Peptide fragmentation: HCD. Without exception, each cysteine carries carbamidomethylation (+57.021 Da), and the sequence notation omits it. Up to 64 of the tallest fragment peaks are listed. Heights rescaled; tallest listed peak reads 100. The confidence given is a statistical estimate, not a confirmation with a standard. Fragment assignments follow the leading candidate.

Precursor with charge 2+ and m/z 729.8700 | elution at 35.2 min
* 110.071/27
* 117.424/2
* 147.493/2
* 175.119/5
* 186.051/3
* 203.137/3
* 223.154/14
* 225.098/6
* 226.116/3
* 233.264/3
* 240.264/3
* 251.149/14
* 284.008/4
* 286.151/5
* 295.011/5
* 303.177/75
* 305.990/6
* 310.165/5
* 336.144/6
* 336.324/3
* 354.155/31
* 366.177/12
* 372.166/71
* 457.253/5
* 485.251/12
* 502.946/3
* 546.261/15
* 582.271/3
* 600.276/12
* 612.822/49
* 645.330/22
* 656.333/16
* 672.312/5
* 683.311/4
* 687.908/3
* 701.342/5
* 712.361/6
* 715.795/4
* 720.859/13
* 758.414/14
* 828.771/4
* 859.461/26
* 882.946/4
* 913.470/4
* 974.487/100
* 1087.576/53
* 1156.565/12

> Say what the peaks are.
| m/z | ion |
|---|---|
| 974.487 | y8 |
| 303.177 | y2 |
| 372.166 | b3 |
| 1087.576 | y9 |
| 612.822 | y10 2+ |
| 354.155 | b3-H2O |
| 110.071 | imm. H |
| 859.461 | y7 |
| 645.330 | y5 |
| 656.333 | y11 2+ |
| 546.261 | y4 |
| 223.154 | internal-HI-CO |
| 251.149 | internal-HI |
| 758.414 | y6 |
| 720.859 | p-H2O 2+ |
| 485.251 | b4 |
| 600.276 | b5 |
| 366.177 | internal-HID |
| 1156.565 | b10 |
| 225.098 | internal-SH |
| 175.119 | y1 |
| 457.253 | a4 |
| 286.151 | y2-NH3 |
| 683.311 | b6-H2O |
| 913.470 | b8 |
| 582.271 | b5-H2O |

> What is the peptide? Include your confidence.
FSHIDTLVQDQR 0.99

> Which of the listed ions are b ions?
b3, b4, b5, b8 and b10.

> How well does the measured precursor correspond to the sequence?
That is an error of -0.6 ppm, since the calculated m/z is 729.8704.

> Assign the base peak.
mz=974.487; ion=y8; description=the last 8 residues (DTLVQDQR), charge 1+

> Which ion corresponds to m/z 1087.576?
m/z 1087.576, ion y9, the last 9 residues (IDTLVQDQR), charge 1+.